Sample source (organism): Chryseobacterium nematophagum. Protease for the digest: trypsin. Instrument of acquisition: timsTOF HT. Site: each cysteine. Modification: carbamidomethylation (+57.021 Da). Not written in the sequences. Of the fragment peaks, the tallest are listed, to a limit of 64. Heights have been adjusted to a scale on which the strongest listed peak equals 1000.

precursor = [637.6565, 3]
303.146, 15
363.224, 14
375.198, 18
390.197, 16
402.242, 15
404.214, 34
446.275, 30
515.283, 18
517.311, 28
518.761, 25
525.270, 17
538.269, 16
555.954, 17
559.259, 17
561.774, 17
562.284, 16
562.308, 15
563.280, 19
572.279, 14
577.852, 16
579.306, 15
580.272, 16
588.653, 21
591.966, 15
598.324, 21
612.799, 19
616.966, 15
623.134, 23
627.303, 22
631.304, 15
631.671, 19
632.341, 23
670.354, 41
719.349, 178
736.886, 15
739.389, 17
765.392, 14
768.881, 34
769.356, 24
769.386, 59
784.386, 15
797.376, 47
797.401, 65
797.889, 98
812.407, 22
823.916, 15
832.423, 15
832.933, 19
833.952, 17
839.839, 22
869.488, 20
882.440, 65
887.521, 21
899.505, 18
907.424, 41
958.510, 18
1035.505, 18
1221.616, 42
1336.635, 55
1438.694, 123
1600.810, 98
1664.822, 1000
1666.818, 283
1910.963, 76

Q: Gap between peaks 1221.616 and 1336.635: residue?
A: Between the peaks lies a gap of 115.019, matching aspartate (D), for which the residue mass is 115.027.

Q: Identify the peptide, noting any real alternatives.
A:
1. FVAGVTDVSKEM(ox)GGIQEK (99%)

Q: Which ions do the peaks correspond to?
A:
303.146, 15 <?>
363.224, 14 <?>
375.198, 18 <b(4)>
390.197, 16 <?>
402.242, 15 <?>
404.214, 34 <y(3)>
446.275, 30 <?>
515.283, 18 <?>
517.311, 28 <?>
518.761, 25 <?>
525.270, 17 <?>
538.269, 16 <?>
555.954, 17 <?>
559.259, 17 <?>
561.774, 17 <y(10)^2+>
562.284, 16 <?>
562.308, 15 <?>
563.280, 19 <?>
572.279, 14 <?>
577.852, 16 <?>
579.306, 15 <?>
580.272, 16 <?>
588.653, 21 <?>
591.966, 15 <?>
598.324, 21 <?>
612.799, 19 <?>
616.966, 15 <?>
623.134, 23 <?>
627.303, 22 <?>
631.304, 15 <?>
631.671, 19 <?>
632.341, 23 <?>
670.354, 41 <?>
719.349, 178 <y(13)^2+>
736.886, 15 <y(14)-CH4SO^2+>
739.389, 17 <?>
765.392, 14 <y(15)-CH4SO^2+>
768.881, 34 <y(14)^2+>
769.356, 24 <?>
769.386, 59 <y(14)^2+ iso1>
784.386, 15 <?>
797.376, 47 <?>
797.401, 65 <y(15)^2+>
797.889, 98 <?>
812.407, 22 <?>
823.916, 15 <y(16)-H2O^2+>
832.423, 15 <?>
832.933, 19 <?>
833.952, 17 <?>
839.839, 22 <?>
869.488, 20 <?>
882.440, 65 <y(17)^2+>
887.521, 21 <?>
899.505, 18 <?>
907.424, 41 <y(8)>
958.510, 18 <?>
1035.505, 18 <y(9)>
1221.616, 42 <y(11)>
1336.635, 55 <y(12)>
1438.694, 123 <?>
1600.810, 98 <y(16)-CH4SO>
1664.822, 1000 <y(16)>
1666.818, 283 <?>
1910.963, 76 <parent>

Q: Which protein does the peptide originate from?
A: PorT family protein (D1632_11095, A0A3M7LBI4), residues 166 to 183.

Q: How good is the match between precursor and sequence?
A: Taking 637.6558 as the calculated m/z, the error equals +1.1 ppm.

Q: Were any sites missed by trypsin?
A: Cleavage did not occur after K10; the total is 1.

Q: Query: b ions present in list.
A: b4.